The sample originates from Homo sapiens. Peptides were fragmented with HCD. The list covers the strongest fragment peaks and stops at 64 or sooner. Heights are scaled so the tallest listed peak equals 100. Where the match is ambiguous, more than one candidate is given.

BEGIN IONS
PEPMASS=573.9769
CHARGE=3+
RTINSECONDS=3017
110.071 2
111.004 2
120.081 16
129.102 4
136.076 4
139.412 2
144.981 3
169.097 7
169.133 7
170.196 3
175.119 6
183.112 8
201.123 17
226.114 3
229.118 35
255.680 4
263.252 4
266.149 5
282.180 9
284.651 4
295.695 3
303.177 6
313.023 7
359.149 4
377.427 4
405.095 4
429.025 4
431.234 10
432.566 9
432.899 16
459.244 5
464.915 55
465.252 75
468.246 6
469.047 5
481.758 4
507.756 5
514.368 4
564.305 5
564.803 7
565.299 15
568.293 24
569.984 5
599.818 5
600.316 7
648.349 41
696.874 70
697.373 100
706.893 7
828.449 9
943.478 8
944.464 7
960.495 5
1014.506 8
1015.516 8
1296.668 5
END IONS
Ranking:
#1 LDVPPALADFIHQQR (high, 99%)
Chemical formula: C78H122N22O22
Calculated monoisotopic mass: 1718.9104 Da
Precursor mass error: -0.9 ppm
Bond coverage: 12 of 14
Species: Homo sapiens
Neutral mass: 1718.909 Da
Order not fixed by the main ion series: L1-D2, F10-I11
Identified fragments:
110.071 → immonium H
120.081 → immonium F
175.119 → y1+
201.123 → a2+
229.118 → b2+
266.149 → internal PPA
282.180 → internal PAL
284.651 → y4++
303.177 → y2+
431.234 → y3+
464.915 → y12+++
465.252 → y12+++ M+1
468.246 → internal PALAD
507.756 → y8++
564.305 → y9++
565.299 → internal PPALAD
568.293 → y4+
599.818 → y10++
600.316 → y10++ M+1
648.349 → y11++
696.874 → y12++
697.373 → y12++ M+1
828.449 → y6+
943.478 → y7+
1014.506 → y8+
1015.516 → y8+ M+1